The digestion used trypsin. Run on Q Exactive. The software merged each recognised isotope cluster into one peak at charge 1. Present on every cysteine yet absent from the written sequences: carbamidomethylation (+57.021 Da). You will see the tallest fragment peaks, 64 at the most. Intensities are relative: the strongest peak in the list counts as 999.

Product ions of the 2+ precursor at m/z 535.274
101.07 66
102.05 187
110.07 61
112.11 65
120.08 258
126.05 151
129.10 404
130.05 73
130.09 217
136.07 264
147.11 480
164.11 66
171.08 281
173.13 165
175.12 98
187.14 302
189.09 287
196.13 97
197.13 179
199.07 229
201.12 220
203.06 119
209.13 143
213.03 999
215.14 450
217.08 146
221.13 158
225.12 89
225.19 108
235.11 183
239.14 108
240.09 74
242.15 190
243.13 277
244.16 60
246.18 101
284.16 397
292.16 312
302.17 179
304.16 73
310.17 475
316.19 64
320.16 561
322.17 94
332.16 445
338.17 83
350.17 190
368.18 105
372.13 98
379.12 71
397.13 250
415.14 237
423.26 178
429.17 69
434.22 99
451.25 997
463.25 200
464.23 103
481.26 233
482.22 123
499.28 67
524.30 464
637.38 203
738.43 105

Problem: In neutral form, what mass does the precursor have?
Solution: From (m/z − 1.00728) × 2 we get 1068.533 Da.

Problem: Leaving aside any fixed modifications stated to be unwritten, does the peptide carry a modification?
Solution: Modifications to report: none.

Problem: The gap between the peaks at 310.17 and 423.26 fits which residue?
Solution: The spacing of 113.09 matches leucine or isoleucine (L/I), whose residue mass is 113.08.

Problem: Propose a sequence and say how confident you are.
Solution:
  ESDTITLYK - very high

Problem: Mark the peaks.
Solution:
147.11: y1
310.17: y2
423.26: y3
524.30: y4
637.38: y5
738.43: y6
217.08: b2
129.10: y1-H2O
130.09: y1-NH3
292.16: y2-H2O
199.07: b2-H2O
415.14: b4-H2O
102.05: a1
189.09: a2
316.19: int(TIT)
136.07: imm(Y)